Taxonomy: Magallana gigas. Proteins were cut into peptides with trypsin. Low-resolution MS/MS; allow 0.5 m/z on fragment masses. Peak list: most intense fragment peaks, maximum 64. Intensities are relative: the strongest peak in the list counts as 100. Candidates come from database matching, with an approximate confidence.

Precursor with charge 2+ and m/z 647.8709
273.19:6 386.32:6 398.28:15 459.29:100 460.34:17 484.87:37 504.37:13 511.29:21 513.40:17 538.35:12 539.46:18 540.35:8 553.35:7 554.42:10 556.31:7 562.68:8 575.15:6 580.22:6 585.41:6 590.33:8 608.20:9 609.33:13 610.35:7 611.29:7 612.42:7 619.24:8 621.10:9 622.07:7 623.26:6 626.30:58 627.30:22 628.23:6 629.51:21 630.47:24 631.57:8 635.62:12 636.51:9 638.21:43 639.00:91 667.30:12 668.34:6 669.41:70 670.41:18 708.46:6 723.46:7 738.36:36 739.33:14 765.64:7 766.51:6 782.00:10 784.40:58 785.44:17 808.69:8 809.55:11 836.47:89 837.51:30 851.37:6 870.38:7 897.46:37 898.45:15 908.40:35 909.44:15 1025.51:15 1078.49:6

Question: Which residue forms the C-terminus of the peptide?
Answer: Lysine, K.

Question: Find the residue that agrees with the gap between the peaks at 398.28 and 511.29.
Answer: The residue mass of leucine or isoleucine (L/I) is 113.08, which matches the gap of 113.01.

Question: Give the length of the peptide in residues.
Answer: 12 residues long.

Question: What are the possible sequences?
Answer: IGVQLDPIPNTK
Confidence: high, 99%
Not ruled out: none found

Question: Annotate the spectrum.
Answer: [(398.28, "b4"), (459.29, "y4"), (460.34, "y4 13C"), (504.37, "y9-H2O^2+"), (511.29, "b5"), (513.40, "y9^2+"), (609.33, "b6-NH3"), (626.30, "b6"), (627.30, "b6 13C"), (639.00, "precursor-H2O^2+"), (669.41, "y6"), (670.41, "y6 13C"), (723.46, "b7"), (784.40, "y7"), (785.44, "y7 13C"), (836.47, "b8"), (837.51, "b8 13C"), (897.46, "y8"), (898.45, "y8 13C"), (1025.51, "y9")]

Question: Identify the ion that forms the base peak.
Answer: That peak, m/z 459.29, is y4: the last 4 residues (PNTK), charge 1+.

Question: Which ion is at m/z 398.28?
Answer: mz=398.28; ion=b4; description=the first 4 residues (IGVQ), charge 1+

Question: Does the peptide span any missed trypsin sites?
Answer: No, none.

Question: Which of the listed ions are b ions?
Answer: b4, b5, b6, b7 and b8.